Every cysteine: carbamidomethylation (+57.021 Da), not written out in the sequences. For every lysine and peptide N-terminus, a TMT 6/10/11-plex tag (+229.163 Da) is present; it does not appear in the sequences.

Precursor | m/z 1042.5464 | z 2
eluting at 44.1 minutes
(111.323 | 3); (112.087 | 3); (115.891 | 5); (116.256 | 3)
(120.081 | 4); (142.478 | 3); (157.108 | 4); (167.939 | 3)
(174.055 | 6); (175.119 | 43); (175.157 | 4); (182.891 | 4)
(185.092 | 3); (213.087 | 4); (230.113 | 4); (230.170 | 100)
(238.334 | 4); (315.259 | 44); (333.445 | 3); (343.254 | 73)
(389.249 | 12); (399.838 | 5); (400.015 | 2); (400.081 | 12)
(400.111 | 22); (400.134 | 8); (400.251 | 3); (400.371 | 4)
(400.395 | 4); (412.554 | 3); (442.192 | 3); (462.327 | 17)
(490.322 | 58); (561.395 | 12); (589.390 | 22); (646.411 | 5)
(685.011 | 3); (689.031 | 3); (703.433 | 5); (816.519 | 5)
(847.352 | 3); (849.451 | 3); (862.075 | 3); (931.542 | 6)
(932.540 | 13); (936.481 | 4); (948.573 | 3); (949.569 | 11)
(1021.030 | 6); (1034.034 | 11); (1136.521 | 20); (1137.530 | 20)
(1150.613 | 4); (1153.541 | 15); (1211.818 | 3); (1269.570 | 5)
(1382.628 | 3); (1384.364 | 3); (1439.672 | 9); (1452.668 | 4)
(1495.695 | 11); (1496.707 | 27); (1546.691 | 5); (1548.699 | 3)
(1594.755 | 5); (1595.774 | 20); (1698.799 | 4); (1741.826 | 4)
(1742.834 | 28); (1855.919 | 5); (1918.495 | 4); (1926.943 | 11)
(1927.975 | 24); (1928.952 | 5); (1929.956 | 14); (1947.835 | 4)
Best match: LFVGGLDW[Dioxidation]STTQETLR
Probability correct: 0.80
Matched peaks:
  175.12 y1+
  389.25 y3+
  1153.54 y9+
  1495.70 y13+
  1594.76 y14+
  1741.83 y15+
  343.25 b1+
  490.32 b2+
  589.39 b3+
  646.41 b4+
  703.43 b5+
  816.52 b6+
  931.54 b7+
  157.11 y1-H2O+
  1136.52 y9-NH3+
  315.26 a1+
  462.33 a2+
  561.40 a3+
  1034.03 prec-NH3++
  230.11 int TQ
  112.09 imm. R-NH3
  120.08 imm. F
  230.17 whole tag
  1137.53 y9-NH3+ iso1

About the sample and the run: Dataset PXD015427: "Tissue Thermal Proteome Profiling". The origin of the sample is Rattus norvegicus. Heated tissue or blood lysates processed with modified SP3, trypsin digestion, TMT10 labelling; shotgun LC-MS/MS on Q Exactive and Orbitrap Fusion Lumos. The enzyme used for digestion was trypsin. Peptide fragmentation: HCD.